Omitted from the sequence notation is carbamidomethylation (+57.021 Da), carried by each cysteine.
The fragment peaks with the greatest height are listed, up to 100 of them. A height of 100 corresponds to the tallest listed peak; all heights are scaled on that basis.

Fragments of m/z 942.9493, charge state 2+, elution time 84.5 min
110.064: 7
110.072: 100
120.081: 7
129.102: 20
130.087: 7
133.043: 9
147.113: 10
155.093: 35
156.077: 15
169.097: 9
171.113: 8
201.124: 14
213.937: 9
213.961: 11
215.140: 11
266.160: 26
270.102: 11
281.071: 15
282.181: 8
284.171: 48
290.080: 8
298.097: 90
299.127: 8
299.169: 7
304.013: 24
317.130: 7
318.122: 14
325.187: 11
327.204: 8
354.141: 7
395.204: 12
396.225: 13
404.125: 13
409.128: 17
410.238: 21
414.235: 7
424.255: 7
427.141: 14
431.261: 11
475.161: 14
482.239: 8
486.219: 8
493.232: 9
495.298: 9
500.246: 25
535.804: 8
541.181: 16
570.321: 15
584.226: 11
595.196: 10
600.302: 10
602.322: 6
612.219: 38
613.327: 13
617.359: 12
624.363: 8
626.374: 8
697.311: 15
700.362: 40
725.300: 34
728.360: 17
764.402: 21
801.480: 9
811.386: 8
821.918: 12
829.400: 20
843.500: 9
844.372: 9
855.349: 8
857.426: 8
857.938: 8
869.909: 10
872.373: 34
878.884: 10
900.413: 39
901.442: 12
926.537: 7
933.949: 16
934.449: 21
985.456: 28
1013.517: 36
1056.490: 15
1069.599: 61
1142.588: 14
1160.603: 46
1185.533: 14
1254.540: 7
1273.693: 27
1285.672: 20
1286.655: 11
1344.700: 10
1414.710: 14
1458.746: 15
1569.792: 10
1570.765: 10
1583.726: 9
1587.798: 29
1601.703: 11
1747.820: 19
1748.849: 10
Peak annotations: imm(H) (110.07); imm(F) (120.08); y1-H2O (129.10); y1-NH3 (130.09); imm(C(cam)) (133.04); y1 (147.11); int(SL) (201.12); y2-H2O (266.16); a2 (270.10); y2 (284.17); int(CE) (290.08); b2 (298.10); int(NAL) (299.17); int(SEH) (354.14); y3-H2O (395.20); int(CEN) (404.13); b3-H2O (409.13); b3 (427.14); int(CENA) (475.16); y4-H2O (482.24); b8^2 (493.23); y4 (500.25); b4 (541.18); a5 (584.23); b5-NH3 (595.20); b5 (612.22); y5 (613.33); a6 (697.31); y6 (700.36); b6 (725.30); y7-H2O (811.39); y7 (829.40); a7 (844.37); b7-NH3 (855.35); b15^2 (869.91); b7 (872.37); prec-H2O^2 (933.95); prec-NH3^2 (934.45); b8 (985.46); y9 (1013.52); b9 (1056.49); y10-H2O (1142.59); y10 (1160.60); b10 (1185.53); b11-H2O (1254.54); y11 (1273.69); y12 (1344.70); y13 (1458.75); y14-H2O (1569.79); y14-NH3 (1570.77); b14-H2O (1583.73); y14 (1587.80); b14 (1601.70); y15 (1747.82)
Candidates, best first:
1) HCENALFLAESLSEHK (99%)
Mods: only the fixed ones
Precursor mass error: +0.2 ppm
Bond coverage: 14 of 15
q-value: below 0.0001
Source protein: Cystathionine beta-lyase (metC, A0AAI8MLY3)
Position in protein: 254-269
Taxon: Helicobacter cinaedi
Precursor neutral mass: 1883.884 Da
Stretches of unproven order: S13-E14

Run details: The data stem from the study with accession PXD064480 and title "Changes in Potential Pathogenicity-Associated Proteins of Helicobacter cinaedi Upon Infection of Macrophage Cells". Source species: Helicobacter cinaedi CCUG 18818 = ATCC BAA-847. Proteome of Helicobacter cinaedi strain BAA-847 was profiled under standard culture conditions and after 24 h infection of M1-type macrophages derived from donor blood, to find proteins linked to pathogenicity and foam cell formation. Digestion was done with trypsin. Spectra were acquired on Q Exactive HF.